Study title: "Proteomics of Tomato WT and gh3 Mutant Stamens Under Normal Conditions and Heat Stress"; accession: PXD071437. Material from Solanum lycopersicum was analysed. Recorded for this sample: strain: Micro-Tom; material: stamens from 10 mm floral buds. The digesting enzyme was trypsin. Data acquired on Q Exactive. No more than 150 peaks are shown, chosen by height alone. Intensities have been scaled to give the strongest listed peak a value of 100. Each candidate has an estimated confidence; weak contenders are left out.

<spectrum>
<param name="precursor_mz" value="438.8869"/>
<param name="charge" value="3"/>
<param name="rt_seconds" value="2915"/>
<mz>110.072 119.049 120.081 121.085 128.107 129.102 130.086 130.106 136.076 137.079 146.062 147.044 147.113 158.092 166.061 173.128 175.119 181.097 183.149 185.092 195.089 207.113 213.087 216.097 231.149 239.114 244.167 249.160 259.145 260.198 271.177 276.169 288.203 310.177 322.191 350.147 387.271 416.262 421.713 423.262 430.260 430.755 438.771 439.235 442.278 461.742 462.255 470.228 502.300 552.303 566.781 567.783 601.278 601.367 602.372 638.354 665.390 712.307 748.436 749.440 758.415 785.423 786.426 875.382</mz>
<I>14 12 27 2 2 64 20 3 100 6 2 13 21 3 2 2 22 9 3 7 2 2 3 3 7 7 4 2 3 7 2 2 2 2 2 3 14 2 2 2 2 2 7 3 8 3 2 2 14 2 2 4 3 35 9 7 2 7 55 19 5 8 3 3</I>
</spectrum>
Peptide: YQTHFSQYIK
Est. probability: 99%
PTMs: none
Calculated monoisotopic mass: 1313.6404 Da
Error: -1.2 ppm
Matched intensity: 48%
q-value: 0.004
Taxon: Solanum lycopersicum
Order not shown by the fragments: Y1-T3, S6-Q7
Peaks accounted for:
136.076	immonium Y
129.102	y1-H2O
120.081	immonium F
147.113	y1
130.086	y1-NH3
110.072	immonium H
785.423	y6
638.354	y5
260.198	y2
137.079	immonium Y isotope
567.783	y9-NH3++
461.742	y7++
130.106	y1-H2O isotope
786.426	y6 isotope
121.085	immonium F isotope
423.262	y3